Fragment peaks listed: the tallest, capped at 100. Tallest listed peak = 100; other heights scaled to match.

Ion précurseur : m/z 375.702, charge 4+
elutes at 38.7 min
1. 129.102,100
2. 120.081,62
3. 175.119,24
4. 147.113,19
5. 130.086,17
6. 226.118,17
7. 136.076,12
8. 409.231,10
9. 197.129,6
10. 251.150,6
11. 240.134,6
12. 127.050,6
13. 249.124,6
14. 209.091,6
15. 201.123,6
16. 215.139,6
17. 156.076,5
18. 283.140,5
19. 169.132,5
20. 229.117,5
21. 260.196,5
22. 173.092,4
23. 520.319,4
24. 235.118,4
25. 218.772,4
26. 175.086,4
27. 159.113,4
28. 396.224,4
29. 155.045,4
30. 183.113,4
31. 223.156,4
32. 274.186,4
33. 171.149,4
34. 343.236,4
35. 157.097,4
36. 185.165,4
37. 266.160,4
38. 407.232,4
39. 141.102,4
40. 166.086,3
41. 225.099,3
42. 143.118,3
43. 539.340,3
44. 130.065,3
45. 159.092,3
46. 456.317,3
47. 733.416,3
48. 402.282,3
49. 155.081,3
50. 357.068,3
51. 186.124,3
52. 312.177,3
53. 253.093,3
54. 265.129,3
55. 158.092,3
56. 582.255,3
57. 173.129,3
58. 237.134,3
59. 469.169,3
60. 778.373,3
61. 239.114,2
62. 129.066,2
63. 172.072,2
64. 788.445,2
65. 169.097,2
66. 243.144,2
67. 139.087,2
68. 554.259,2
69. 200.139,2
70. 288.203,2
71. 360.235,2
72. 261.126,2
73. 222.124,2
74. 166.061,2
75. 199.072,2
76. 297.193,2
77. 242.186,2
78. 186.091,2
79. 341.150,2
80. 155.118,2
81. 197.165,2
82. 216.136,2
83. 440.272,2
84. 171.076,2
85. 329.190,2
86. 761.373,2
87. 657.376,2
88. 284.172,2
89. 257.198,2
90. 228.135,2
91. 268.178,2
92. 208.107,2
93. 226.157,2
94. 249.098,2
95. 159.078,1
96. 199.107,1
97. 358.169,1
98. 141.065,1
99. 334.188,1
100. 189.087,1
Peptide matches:
1. VGNKLDTDHIM[Oxidation]IK (almost certain, 99%)
Mods: oxidation on M11
Observed mass: 1498.779 Da
Order not fixed by the main ion series: V1-G2, N3-D8
Explained peaks: {"a2": 129.102, "y1-NH3": 130.086, "b2-H2O": 139.087, "y1": 147.113, "b2": 157.097, "y2-H2O": 242.186, "a3": 243.144, "y2": 260.196, "y5-CH4SO 2+": 297.193, "y5 2+": 329.190, "y3-CH4SO": 343.236, "y3": 407.232, "y4-CH4SO": 456.317, "DTDH internal": 469.169, "y4": 520.319, "y5": 657.376}

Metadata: Protease: trypsin. Acquisition: HCD on Q Exactive.